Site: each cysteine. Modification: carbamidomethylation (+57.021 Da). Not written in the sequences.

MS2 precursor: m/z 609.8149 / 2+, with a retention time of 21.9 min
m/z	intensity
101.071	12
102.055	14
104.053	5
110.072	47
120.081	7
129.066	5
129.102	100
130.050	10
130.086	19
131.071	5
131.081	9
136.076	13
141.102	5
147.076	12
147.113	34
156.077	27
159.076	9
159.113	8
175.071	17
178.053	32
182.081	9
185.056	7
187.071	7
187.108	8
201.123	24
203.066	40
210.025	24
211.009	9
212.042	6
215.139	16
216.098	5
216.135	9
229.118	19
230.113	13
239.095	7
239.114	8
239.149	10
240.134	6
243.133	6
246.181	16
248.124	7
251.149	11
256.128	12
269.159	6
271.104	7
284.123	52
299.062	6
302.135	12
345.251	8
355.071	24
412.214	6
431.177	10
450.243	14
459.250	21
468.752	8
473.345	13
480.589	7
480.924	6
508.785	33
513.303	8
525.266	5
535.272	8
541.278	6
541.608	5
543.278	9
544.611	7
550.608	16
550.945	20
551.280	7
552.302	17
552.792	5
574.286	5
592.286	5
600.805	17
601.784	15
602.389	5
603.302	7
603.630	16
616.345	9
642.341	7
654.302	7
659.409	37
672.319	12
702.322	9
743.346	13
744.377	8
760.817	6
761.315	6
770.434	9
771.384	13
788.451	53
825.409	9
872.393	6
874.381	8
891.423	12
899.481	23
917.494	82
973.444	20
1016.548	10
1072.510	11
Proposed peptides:
1. DSVEEGEKVVK [99%]
PTMs: none
Chemical formula: C51H87N13O21
Monoisotopic mass: 1217.6139 Da
Precursor error: +1.1 ppm
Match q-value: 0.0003
Protein match: Peroxisomal multifunctional enzyme type 2 (HSD17B4, P51659)
Residues: 74-84
Species: Homo sapiens
Neutral mass: 1217.615 Da
Specificity: one end was not made by the enzyme
Residues the ladder does not order: none
Identified fragments:
mz,ion
147.113,y1 +K
246.181,y2 +V
345.251,y3 +V
473.345,y4 +K
602.389,y5 +E
659.409,y6 +G
788.451,y7 +E
917.494,y8 +E
459.250,y8++
508.785,y9++ +V
552.302,y10++ +S
203.066,b2 +DS
302.135,b3 +V
431.177,b4 +E
874.381,b8
973.444,b9 +V
1072.510,b10 +V
129.102,y1-H2O
130.086,y1-NH3
770.434,y7-H2O
899.481,y8-H2O
450.243,y8-H2O++
185.056,b2-H2O
284.123,b3-H2O
175.071,a2
600.805,p-H2O++
159.076,internal-EG-CO
159.113,internal-SV-CO
187.071,internal-EG
187.108,internal-SV
201.123,internal-VE-CO
229.118,internal-VE
102.055,E immonium

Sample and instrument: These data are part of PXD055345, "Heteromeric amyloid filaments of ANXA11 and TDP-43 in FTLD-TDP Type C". Taxon: Homo sapiens. Sarkosyl-insoluble filaments, HFIP disassembly, urea, reduction/alkylation, chymotrypsin digestion, STAGE-tip fractionation (5-60% MeCN), nanoLC C18, Q Exactive Plus, DDA top15. Sample conditions: material: prefrontal cortex, sarkosyl-insoluble filament extract; clinical group: FTLD-TDP type C; extract: sarkosyl-insoluble, chymotrypsin digest; fraction: 1. The proteins underwent chymotrypsin digestion. Instrument: Q Exactive Plus; fragmentation: HCD.